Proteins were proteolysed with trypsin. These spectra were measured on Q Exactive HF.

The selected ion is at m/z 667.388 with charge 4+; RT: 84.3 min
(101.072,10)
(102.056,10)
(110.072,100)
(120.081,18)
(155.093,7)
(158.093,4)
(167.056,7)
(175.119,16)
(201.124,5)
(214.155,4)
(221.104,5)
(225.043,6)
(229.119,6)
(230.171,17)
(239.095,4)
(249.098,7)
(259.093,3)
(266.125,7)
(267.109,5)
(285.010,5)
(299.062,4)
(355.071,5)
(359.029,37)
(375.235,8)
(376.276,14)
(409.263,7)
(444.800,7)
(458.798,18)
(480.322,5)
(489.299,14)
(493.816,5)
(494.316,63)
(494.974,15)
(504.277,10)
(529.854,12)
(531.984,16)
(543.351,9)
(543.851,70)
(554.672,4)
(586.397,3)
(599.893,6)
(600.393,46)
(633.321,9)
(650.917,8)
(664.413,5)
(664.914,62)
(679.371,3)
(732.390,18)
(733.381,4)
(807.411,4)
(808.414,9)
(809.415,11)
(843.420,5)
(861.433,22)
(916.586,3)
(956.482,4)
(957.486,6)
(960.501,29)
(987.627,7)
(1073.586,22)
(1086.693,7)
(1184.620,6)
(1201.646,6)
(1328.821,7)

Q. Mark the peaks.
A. 175.12 (y1); 375.24 (y3); 504.28 (y4); 633.32 (y5); 732.39 (y6); 861.43 (y7); 960.50 (y8); 1073.59 (y9); 1201.65 (y10); 409.26 (b3^2+); 916.59 (b4); 458.80 (b4^2+); 987.63 (b5); 494.32 (b5^2+); 1086.69 (b6); 543.85 (b6^2+); 600.39 (b7^2+); 1328.82 (b8); 664.91 (b8^2+); 489.30 (b9^3+); 531.98 (b10^3+); 158.09 (y1-NH3); 843.42 (y7-H2O); 1184.62 (y10-NH3); 201.12 (int TV); 229.12 (int VE); 249.10 (int EH-H2O); 259.09 (int EE); 266.13 (int HQ); 267.11 (int EH); 101.07 (immonium Q); 102.06 (immonium E); 110.07 (immonium H); 230.17 (cleaved tag)

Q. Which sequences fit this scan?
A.
1. (tmt)-EK(tmt)TVAVLEHQLVEVEETVR (99%)

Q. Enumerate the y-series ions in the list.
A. y1, y3, y4, y5, y6, y7, y8, y9 and y10.

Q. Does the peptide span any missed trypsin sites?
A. The count is 1, after K2.

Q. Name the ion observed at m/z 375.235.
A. For m/z 375.235, the assignment is y3: the last 3 residues (TVR), charge 1+.